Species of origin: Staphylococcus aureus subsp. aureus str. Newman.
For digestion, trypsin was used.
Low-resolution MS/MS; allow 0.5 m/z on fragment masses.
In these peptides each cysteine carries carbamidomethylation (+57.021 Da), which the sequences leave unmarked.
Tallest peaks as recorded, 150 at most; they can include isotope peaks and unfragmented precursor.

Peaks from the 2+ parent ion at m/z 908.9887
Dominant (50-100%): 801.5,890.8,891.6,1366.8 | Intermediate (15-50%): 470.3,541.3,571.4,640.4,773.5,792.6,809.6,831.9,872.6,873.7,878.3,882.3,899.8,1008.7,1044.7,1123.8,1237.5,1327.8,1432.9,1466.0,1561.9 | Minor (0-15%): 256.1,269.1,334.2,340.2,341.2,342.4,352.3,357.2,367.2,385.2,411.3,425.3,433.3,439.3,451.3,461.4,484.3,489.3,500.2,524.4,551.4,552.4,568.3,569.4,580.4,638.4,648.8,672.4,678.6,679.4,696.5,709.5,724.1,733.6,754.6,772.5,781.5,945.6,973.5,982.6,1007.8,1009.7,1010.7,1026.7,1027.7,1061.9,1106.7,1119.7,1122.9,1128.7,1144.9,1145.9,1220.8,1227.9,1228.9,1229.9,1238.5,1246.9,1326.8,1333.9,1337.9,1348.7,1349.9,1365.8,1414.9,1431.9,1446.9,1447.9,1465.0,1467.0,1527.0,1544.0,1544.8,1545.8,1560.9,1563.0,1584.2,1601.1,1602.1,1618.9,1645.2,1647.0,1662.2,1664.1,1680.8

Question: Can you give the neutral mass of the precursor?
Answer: First m/z − 1.00728, then × 2: 1815.963 Da.

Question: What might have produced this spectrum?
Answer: NTK[Label:13C(6)15N(2)]VENDK[Label:13C(6)15N(2)]VTTSVETK[Label:13C(6)15N(2)]
Chance of being right: 0.99
Could also be: none

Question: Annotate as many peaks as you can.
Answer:
- y3+ +ETK[Label:13C(6)15N(2)], 385.2
- y4+ +V, 484.3
- y5+ +S, 571.4
- y6+ +T, 672.4
- y7+ +T, 773.5
- y8+ +V, 872.6
- y9+ +K[Label:13C(6)15N(2)], 1008.7
- y10+ +D, 1123.8
- y12+ +EN, 1366.8
- y13+ +V, 1466.0
- y13++, 733.6
- y14+ +K[Label:13C(6)15N(2)], 1602.1
- y14++, 801.5
- b3+ +NTK[Label:13C(6)15N(2)], 352.3
- b4+ +V, 451.3
- b5+ +E, 580.4
- b7+ +ND, 809.6
- b8+ +K[Label:13C(6)15N(2)], 945.6
- b9+ +V, 1044.7
- b11+ +TT, 1246.9
- b12+ +S, 1333.9
- b13+ +V, 1432.9
- b14+ +E, 1561.9
- y10-NH3+, 1106.7
- y11-NH3+, 1220.8
- b4-H2O+, 433.3
- b9-H2O+, 1026.7
- b10-NH3+, 1128.7
- b11-NH3+, 1229.9
- b13-H2O+, 1414.9
- b14-H2O+, 1544.0
- a7+, 781.5
- y14-H2O++ or b7-NH3+, 792.6
- y8+ M+1, 873.7
- y9+ M+1, 1009.7
- y13+ M+1, 1467.0
- b14+ M+1, 1563.0

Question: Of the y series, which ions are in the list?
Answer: y3, y4, y5, y6, y7, y8, y9, y10, y12, y13 and y14.

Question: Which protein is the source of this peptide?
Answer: Lytic regulatory protein (NWMN_2051, A0A0H3KE71), residues 321 to 336.

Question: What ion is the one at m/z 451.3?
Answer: That peak, m/z 451.3, is b4+: the first 4 residues (NTKV), charge 1+.

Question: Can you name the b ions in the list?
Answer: b3, b4, b5, b7, b8, b9, b11, b12, b13 and b14.